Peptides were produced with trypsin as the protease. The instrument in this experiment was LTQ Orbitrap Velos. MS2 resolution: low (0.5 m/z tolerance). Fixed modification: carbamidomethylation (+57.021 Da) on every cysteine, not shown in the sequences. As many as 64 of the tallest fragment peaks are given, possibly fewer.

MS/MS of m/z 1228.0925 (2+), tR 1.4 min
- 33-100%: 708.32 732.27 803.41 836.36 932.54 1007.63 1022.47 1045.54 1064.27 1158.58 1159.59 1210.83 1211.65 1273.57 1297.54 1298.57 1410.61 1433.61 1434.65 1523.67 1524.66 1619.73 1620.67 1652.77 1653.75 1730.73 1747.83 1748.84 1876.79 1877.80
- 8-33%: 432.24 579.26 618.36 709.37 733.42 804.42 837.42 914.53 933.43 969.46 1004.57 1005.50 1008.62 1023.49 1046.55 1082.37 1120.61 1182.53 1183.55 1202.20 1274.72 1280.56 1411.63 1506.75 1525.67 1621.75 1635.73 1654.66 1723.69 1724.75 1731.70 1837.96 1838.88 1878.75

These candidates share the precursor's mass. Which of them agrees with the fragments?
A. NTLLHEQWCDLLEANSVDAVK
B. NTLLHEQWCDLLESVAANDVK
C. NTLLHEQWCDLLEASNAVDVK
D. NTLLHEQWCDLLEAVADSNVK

A, NTLLHEQWCDLLEANSVDAVK. How many b and y ions does each candidate match? 26 for A, 22 for B, 23 for C and 24 for D.

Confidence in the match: 0.99
Peak identities:
- y4, 432.24
- b5, 579.26
- y6, 618.36
- b6, 708.32
- b6 13C, 709.37
- y7, 732.27
- y7 13C, 733.42
- y8, 803.41
- y8 13C, 804.42
- b7, 836.36
- b7 13C, 837.42
- y9, 932.54
- y9 13C, 933.43
- b8-H2O, 1004.57
- b8-NH3, 1005.50
- y17²⁺, 1007.63
- b8, 1022.47
- b8 13C, 1023.49
- y10, 1045.54
- y10 13C, 1046.55
- y18²⁺, 1064.27
- y19²⁺, 1120.61
- y11, 1158.58
- y11 13C, 1159.59
- b9, 1182.53
- b9 13C, 1183.55
- y12, 1273.57
- y12 13C, 1274.72
- b10-NH3, 1280.56
- b10, 1297.54
- b10 13C, 1298.57
- b11, 1410.61
- b11 13C, 1411.63
- y13, 1433.61
- y13 13C, 1434.65
- b12-NH3, 1506.75
- b12, 1523.67
- b12 13C, 1524.66
- y14, 1619.73
- y14 13C, 1620.67
- b13-NH3, 1635.73
- b13, 1652.77
- b13 13C, 1653.75
- b14, 1723.69
- b14 13C, 1724.75
- y15, 1747.83
- y15 13C, 1748.84
- b15, 1837.96
- b15 13C, 1838.88
- y16, 1876.79
- y16 13C, 1877.80